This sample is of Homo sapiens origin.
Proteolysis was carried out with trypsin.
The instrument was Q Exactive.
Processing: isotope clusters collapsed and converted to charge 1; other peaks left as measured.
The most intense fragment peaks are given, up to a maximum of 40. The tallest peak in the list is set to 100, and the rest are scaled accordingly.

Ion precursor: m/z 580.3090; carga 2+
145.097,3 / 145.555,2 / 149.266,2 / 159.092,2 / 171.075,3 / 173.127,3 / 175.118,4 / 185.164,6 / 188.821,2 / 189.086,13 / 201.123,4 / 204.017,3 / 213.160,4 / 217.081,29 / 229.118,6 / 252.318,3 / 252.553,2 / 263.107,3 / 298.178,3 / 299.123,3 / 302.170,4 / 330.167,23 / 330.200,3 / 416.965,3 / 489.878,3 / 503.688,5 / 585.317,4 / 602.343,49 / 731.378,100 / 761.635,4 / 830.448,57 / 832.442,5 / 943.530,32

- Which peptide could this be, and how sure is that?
  TDLVEWQLR [99%]

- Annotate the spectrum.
  * 175.118 = y1+
* 602.343 = y4+
* 731.378 = y5+
* 830.448 = y6+
* 943.530 = y7+
* 217.081 = b2+
* 330.167 = b3+
* 585.317 = y4-NH3+
* 189.086 = a2+
* 302.170 = a3+
* 185.164 = int. LV-CO
* 201.123 = int. DL-CO
* 213.160 = int. LV
* 229.118 = int. DL
* 159.092 = W immonium